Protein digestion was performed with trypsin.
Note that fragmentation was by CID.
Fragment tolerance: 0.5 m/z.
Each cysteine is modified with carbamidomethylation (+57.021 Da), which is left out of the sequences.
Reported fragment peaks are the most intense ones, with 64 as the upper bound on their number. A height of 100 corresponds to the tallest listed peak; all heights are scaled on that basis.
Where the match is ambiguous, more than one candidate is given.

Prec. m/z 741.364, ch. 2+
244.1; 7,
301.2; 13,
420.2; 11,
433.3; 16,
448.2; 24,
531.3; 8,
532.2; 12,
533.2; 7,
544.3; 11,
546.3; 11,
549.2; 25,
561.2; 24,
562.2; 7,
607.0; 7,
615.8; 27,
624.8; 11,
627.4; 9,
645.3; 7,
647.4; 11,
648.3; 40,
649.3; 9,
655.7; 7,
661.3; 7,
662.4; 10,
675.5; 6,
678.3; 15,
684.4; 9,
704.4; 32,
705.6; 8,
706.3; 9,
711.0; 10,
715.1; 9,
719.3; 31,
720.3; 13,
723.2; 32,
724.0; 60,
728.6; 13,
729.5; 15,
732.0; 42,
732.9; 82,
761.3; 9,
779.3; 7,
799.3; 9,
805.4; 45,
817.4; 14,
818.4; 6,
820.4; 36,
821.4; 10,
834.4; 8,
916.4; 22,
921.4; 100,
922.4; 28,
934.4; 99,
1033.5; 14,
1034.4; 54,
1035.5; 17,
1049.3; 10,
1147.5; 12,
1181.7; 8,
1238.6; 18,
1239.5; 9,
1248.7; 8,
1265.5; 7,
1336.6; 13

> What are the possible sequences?
NEGFITTASQSQAK, 0.99

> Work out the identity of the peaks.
[(244.1, "b2"), (301.2, "b3"), (420.2, "a4"), (433.3, "y4"), (448.2, "b4"), (544.3, "y5-NH3 or b5-NH3"), (561.2, "y5 or b5"), (645.3, "b6-NH3"), (648.3, "y6"), (649.3, "y6 iso1"), (662.4, "b6"), (675.5, "y13-H2O++"), (684.4, "y13++"), (719.3, "y7"), (720.3, "y7 iso1"), (732.0, "parent-H2O++"), (817.4, "b8-NH3"), (818.4, "b8-NH3 iso1"), (820.4, "y8"), (821.4, "y8 iso1"), (834.4, "b8"), (921.4, "y9"), (922.4, "y9 iso1"), (1034.4, "y10"), (1035.5, "y10 iso1"), (1049.3, "b10"), (1181.7, "y11"), (1238.6, "y12"), (1239.5, "y12 iso1")]

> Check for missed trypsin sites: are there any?
There are none.

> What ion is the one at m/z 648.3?
The annotation at m/z 648.3 is y6, which stands for the last 6 residues (SQSQAK), charge 1+.

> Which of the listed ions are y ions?
y4, y6, y7, y8, y9, y10, y11, y12 and y13.

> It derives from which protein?
peptidylprolyl isomerase (A0A8W8LBN1), residues 603 to 616.